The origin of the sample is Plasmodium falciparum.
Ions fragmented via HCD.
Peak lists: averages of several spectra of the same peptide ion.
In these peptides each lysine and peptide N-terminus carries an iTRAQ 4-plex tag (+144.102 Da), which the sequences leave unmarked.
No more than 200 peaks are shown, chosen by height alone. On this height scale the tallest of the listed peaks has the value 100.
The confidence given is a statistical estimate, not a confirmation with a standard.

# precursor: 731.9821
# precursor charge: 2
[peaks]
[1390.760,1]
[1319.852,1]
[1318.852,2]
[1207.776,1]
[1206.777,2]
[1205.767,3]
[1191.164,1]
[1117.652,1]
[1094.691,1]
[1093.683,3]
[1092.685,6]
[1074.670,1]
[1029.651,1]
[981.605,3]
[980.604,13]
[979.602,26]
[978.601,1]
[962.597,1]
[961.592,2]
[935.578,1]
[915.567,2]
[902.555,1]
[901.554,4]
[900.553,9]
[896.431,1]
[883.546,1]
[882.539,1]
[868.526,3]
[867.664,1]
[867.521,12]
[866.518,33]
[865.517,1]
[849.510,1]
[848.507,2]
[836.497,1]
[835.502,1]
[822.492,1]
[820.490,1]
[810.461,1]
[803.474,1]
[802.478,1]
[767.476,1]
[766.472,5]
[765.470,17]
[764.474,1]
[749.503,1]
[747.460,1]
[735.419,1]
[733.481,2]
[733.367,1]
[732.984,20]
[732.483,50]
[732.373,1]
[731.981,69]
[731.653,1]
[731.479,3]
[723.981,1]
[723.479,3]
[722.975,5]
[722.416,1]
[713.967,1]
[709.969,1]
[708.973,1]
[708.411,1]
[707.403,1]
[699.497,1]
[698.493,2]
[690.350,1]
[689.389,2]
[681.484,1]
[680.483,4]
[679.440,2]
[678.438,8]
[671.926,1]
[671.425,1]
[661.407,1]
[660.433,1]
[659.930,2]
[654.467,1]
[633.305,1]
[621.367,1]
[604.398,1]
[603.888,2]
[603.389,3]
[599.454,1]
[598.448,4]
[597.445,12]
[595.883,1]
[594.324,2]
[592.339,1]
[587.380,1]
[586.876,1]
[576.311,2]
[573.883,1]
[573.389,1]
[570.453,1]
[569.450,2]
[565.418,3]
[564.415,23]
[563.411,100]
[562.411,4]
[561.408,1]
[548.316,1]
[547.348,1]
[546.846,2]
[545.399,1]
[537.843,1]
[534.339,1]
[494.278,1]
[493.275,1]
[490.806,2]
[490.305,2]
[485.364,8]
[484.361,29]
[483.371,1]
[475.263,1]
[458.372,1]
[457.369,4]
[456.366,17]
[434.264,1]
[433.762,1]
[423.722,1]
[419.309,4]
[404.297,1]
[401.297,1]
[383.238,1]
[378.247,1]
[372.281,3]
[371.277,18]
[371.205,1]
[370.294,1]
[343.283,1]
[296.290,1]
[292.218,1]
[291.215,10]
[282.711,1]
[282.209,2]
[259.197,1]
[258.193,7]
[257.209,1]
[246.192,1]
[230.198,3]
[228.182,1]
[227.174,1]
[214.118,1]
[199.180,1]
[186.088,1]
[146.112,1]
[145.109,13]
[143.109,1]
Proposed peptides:
- ILILTSDKK, 99%
Bonds covered: 8 of 8; Residues the ladder does not order: none
Identified fragments: whole tag = 145.109 | whole tag iso1 = 146.112 | internal LI-CO = 199.180 | internal LI = 227.174 | a1 = 230.198 | b1 = 258.193 | b1 iso1 = 259.197 | y1 = 291.215 | y1 iso1 = 292.218 | a2 = 343.283 | b2 = 371.277 | b2 iso1 = 372.281 | y4++ = 383.238 | y5++ = 433.762 | y5++ iso1 = 434.264 | a3 = 456.366 | a3 iso1 = 457.369 | a3 iso2 = 458.372 | internal SDK = 475.263 | b3 = 484.361 | b3 iso1 = 485.364 | y6++ = 490.305 | y6++ iso1 = 490.806 | y7-H2O++ = 537.843 | y2-H2O = 545.399 | y7++ = 546.846 | y7++ iso1 = 547.348 | y2 = 563.411 | y2 iso1 = 564.415 | y2 iso2 = 565.418 | a4 = 569.450 | a4 iso1 = 570.453 | internal TSDK = 576.311 | b8++ = 586.876 | b8++ iso1 = 587.380 | b4 = 597.445 | b4 iso1 = 598.448 | b4 iso2 = 599.454 | y8++ = 603.389 | y8++ iso1 = 603.888 | y8++ iso2 = 604.398 | y3-H2O = 660.433 | y3-NH3 = 661.407 | y3 = 678.438 | y3 iso1 = 679.440 | b5-H2O = 680.483 | b5-H2O iso1 = 681.484 | b5 = 698.493 | b5 iso1 = 699.497 | p-H2O++ = 722.975 | p-H2O++ iso1 = 723.479 | p-H2O++ iso2 = 723.981 | p++ = 731.981 | p++ iso1 = 732.483 | p++ iso2 = 732.984 | p++ iso3 = 733.481 | y4-H2O = 747.460 | y4 = 765.470 | y4 iso1 = 766.472 | y4 iso2 = 767.476 | y5-H2O = 848.507 | y5-H2O iso1 = 849.510 | y5 = 866.518 | y5 iso1 = 867.521 | y5 iso2 = 868.526 | b7-H2O = 882.539 | b7-H2O iso1 = 883.546 | b7 = 900.553 | b7 iso1 = 901.554 | b7 iso2 = 902.555 | y6-H2O = 961.592 | y6-H2O iso1 = 962.597 | y6 = 979.602 | y6 iso1 = 980.604 | y6 iso2 = 981.605 | y7-H2O = 1074.670 | y7 = 1092.685 | y7 iso1 = 1093.683 | y7 iso2 = 1094.691 | y8 = 1205.767 | y8 iso1 = 1206.777 | y8 iso2 = 1207.776